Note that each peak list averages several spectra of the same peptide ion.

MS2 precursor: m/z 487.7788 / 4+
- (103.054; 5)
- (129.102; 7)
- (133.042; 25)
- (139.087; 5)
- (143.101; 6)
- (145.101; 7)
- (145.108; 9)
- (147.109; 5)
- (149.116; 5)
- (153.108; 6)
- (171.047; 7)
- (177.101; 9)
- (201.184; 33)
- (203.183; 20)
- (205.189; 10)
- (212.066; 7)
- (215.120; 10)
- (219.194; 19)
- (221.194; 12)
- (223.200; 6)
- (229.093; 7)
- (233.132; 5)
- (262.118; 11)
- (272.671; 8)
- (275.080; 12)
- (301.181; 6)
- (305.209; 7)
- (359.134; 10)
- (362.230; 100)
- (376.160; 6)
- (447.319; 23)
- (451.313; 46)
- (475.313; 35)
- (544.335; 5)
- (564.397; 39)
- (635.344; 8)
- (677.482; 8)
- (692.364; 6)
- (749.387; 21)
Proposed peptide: [iTRAQ8plex]-GLC[Carbamidomethyl]GGFNNFIIK[iTRAQ8plex] (confidence 0.99)
Modified residues: an iTRAQ 8-plex tag on the N-terminus, carbamidomethylation on C3 and an iTRAQ 8-plex tag on K12; Chemical formula: C75[13C]14H142N22[15N]2O22S; Theoretical neutral mass: 1947.0862 Da; Share of listed intensity explained: 62%; Bond coverage: 8 of 11; Protein match: ATP synthase gamma chain 1, chloroplastic (ATPC1, Q01908)
Peaks accounted for: Imm-C(cam) 133.042, int NN 229.093, int FN 262.118, int C[Carbamidomethyl]GG 275.080, whole tag 305.209, b1 362.230, int FNN 376.160, a2 447.319, y1 451.313, b2 475.313, y2 564.397, b3 635.344, y3 677.482, b4 692.364, b5 749.387

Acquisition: Species sampled: Arabidopsis thaliana. The method of fragmentation was HCD.